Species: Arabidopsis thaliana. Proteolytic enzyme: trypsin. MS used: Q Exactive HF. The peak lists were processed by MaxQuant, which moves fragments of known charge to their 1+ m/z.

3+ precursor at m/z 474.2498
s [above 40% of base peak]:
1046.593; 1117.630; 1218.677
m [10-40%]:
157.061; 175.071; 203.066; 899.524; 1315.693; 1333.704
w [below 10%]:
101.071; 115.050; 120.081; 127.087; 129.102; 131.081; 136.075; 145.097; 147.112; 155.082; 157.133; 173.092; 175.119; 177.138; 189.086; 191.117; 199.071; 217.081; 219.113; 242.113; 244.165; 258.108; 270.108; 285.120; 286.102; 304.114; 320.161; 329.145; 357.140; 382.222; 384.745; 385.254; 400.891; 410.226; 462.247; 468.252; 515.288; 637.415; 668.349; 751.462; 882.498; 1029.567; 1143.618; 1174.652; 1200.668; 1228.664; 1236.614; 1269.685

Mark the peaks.
120.081  imm(F)
145.097  TA-CO internal
155.082  TA-H2O internal
173.092  TA internal
175.071  a2
175.119  y1
189.086  DT-CO internal
191.117  AF-CO internal
199.071  DT-H2O internal
203.066  b2
217.081  DT internal
219.113  AF internal
286.102  b3-H2O
304.114  b3
320.161  TAF internal
357.140  b4-H2O
384.745  y6²⁺
385.254  y3
468.252  p-H2O³⁺
515.288  y8-NH3²⁺
637.415  y5-NH3
751.462  y6-NH3
882.498  y7-NH3
899.524  y7
1029.567  y8-NH3
1046.593  y8
1117.630  y9
1200.668  y10-H2O
1218.677  y10
1315.693  y11-H2O
1333.704  y11

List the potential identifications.
SDTAFMNIRPLR 99%